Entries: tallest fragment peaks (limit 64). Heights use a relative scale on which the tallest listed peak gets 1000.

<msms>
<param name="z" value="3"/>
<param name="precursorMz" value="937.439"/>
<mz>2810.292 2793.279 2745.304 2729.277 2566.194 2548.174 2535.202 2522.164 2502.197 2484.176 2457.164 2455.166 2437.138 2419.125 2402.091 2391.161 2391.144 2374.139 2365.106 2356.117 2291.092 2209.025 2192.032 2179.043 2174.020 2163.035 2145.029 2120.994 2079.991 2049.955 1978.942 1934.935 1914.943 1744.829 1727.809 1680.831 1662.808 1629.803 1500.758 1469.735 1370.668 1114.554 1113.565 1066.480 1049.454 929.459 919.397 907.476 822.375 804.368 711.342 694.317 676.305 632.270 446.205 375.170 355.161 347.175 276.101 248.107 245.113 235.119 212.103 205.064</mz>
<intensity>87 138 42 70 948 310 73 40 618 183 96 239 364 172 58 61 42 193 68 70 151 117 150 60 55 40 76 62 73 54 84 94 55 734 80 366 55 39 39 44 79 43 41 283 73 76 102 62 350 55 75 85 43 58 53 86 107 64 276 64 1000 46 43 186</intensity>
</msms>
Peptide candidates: {"M(ox)GAVAADKGKKNAGNAEDPHTETQQPE": 0.90}
Modifications: oxidation on M1
Chemical formula: C114H184N36O45S
Protein's organism: Homo sapiens
Explained peaks:
ion	m/z
y2	245.113
y9	1066.480
y20	2179.043
y22	2365.106
y24	2535.202
b2	205.064
b3	276.101
b4	375.170
b5	446.205
b7	632.270
b16	1500.758
b17	1629.803
b18	1744.829
b20	1978.942
b21	2079.991
b22	2209.025
b25	2566.194
y3-H2O	355.161
y9-NH3	1049.454
y23-NH3	2419.125
b3-CH4SO	212.103
b18-CH4SO	1680.831
b18-NH3	1727.809
b20-CH4SO	1914.943
b22-CH4SO	2145.029
b24-CH4SO	2374.139
b25-CH4SO	2502.197
b25-H2O	2548.174
a3	248.107
a4	347.175
parent	2810.292
internal-PH	235.119
internal-PHTETQ	694.317

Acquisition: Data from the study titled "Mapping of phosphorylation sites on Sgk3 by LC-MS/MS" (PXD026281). The sample comes from Homo sapiens. The study maps phosphorylation sites on recombinant human Sgk3 kinase purified from two expression hosts, insect Sf9 cells and human HEK 293T cells, to check stimulation loop, turn motif and hydrophobic motif phosphorylation. Each purified protein was digested with GluC and analysed by LC-MS/MS. Recorded for this sample: strain: HEK 293T cells (expression host); material: purified recombinant Sgk3 protein; extract: GluC digest. Peptides were generated by digestion with Glu-C. Note that the instrument was Q Exactive. Processing: isotope clusters collapsed and converted to charge 1; other peaks left as measured.